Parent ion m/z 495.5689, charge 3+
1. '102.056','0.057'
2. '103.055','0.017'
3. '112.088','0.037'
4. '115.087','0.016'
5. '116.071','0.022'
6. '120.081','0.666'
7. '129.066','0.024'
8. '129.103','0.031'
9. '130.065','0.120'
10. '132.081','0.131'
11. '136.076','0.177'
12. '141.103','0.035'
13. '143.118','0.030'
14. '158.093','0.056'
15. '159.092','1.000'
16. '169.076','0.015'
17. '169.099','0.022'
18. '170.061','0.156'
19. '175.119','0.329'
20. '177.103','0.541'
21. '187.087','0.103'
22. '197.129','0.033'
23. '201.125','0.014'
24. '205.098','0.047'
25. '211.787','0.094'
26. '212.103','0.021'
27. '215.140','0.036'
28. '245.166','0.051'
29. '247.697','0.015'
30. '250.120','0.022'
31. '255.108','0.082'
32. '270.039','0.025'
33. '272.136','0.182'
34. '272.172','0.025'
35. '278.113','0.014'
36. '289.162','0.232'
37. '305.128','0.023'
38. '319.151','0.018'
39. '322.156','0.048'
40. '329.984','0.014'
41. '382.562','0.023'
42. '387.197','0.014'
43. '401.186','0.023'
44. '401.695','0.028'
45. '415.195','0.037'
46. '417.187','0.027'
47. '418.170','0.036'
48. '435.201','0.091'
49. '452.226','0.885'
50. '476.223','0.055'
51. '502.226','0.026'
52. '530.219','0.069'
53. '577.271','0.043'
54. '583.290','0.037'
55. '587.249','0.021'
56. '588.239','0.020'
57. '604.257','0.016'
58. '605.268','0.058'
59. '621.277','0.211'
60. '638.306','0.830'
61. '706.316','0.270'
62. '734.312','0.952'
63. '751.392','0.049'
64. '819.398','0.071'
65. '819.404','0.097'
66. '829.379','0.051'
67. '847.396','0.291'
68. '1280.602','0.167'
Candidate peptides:
#1 GFDREEIWYNR [very high]
Formula: C67H93N19O20
Matched intensity: 84%
Bond coverage: 9 of 10
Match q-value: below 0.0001
Source protein: Adapter protein MecA 1 (mecA, P37958)
Species: Bacillus subtilis
Measured neutral mass: 1483.685 Da
Explained peaks: 102.056 [imm E]; 112.088 [imm R-NH3]; 120.081 [imm F]; 136.076 [imm Y]; 158.093 [y1-NH3]; 159.092 [imm W]; 175.119 [y1]; 177.103 [a2]; 187.087 [b2-H2O]; 205.098 [b2]; 250.120 [internal YN-CO]; 272.136 [y2-NH3]; 278.113 [internal YN]; 289.162 [y2]; 415.195 [b7-H2O^2]; 435.201 [y3-NH3]; 452.226 [y3]; 476.223 [b4]; 530.219 [internal DREE]; 577.271 [a5]; 583.290 [y8^2]; 588.239 [b5-NH3]; 605.268 [b5]; 621.277 [y4-NH3]; 638.306 [y4]; 706.316 [a6]; 734.312 [b6]; 751.392 [y5]; 819.398 [a7]; 829.379 [b7-H2O]; 847.396 [b7]; 1280.602 [y9]

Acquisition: Biological source: Bacillus subtilis subsp. subtilis str. 168. Sample details: strain: 168. The proteins underwent trypsin digestion. Source instrument: Q Exactive.